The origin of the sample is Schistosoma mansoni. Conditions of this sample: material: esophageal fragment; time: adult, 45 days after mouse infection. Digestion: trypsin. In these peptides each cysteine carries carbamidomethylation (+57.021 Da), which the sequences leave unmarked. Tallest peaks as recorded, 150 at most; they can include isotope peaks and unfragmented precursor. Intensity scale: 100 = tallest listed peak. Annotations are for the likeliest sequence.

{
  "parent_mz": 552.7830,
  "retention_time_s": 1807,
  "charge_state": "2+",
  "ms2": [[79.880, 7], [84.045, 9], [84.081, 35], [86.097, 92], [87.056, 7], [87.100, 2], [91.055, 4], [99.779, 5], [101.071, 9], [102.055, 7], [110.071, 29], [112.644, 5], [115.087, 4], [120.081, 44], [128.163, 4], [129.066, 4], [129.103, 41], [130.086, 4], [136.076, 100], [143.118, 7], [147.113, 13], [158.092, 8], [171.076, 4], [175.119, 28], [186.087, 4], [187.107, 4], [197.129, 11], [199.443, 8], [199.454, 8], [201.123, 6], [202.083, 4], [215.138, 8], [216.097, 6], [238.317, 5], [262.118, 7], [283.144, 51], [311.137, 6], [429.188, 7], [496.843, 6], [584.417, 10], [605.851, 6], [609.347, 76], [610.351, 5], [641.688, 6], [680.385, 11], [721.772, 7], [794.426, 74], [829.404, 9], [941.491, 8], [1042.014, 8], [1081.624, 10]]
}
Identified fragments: 175.119 [y1 +R], 609.347 [y5], 680.385 [y6 +A], 794.426 [y7 +N], 941.491 [y8 +F], 311.137 [b2 +YF], 158.092 [y1-NH3], 283.144 [a2], 186.087 [NA internal], 262.118 [FN internal], 86.097 [imm. L/I], 87.056 [imm. N], 110.071 [imm. H], 120.081 [imm. F], 136.076 [imm. Y], 87.100 [imm. L/I isotope], 610.351 [y5 isotope]
Best match: YFNAPSHIR 0.99
Modified residues: none
Share of listed intensity explained: 66%
Protein match: 60S ribosomal protein L26-like protein (Q15ET4)
Residues the ladder does not order: P5-I8